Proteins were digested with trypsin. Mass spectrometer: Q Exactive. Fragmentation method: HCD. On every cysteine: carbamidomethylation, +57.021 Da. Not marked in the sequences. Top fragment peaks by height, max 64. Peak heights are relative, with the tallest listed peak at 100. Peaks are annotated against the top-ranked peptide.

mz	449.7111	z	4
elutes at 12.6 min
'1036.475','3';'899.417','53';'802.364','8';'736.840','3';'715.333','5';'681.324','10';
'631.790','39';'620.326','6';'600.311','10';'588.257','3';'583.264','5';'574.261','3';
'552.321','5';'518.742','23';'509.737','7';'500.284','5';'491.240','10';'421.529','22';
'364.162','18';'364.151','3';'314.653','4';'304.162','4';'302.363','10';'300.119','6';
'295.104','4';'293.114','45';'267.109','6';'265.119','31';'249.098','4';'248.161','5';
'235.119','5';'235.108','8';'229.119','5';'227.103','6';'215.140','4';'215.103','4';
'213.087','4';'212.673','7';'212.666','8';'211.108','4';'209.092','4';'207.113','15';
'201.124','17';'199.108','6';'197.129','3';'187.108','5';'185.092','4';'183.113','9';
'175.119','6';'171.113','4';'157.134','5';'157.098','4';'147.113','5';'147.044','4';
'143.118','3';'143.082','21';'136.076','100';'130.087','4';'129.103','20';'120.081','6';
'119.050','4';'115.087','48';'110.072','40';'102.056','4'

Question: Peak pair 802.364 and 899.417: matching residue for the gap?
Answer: The peaks are 97.053 apart, matching proline (P) with residue mass 97.053.

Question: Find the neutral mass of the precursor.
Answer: 1794.815 Da, i.e. (m/z − 1.00728) × 4.

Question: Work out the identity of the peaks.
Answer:
175.12	y1 +R
491.24	y4 +GCV
314.65	y5(2+) +H
715.33	y6 +S
802.36	y7 +S
899.42	y8 +P
1036.48	y9 +H
518.74	y9(2+)
583.26	y10(2+) +E
631.79	y11(2+) +P
421.53	y11(3+)
681.32	y12(2+) +V
143.08	b2 +AA
509.74	y9-H2O(2+)
574.26	y10-H2O(2+)
736.84	y13-H2O(2+)
115.09	a2
157.10	PS-CO internal
185.09	PS internal
197.13	VP internal
199.11	PE-CO internal
201.12	EV-CO internal
207.11	AY-CO internal
209.09	PE-H2O internal
211.11	EV-H2O internal
227.10	PE internal
229.12	EV internal
235.11	AY internal
235.12	HP internal
249.10	EH-H2O internal
265.12	YE-CO internal
267.11	EH internal
293.11	YE internal
364.15	AYE internal
364.16	PEH internal
102.06	E immonium
110.07	H immonium
136.08	Y immonium

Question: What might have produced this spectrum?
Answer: AAYEVPEHPSSHGCVR [0.99]

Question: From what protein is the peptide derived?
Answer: Enhanced entry protein EnhA (C3928_04245, A0A0C9NYS4), residues 147 to 162.

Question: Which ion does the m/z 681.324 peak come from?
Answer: Identity of m/z 681.324: y12(2+) - the last 12 residues (VPEHPSSHGCVR), charge 2+.

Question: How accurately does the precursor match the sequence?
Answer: Theoretical m/z 449.7100; mass error +2.5 ppm.

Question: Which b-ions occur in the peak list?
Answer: b2.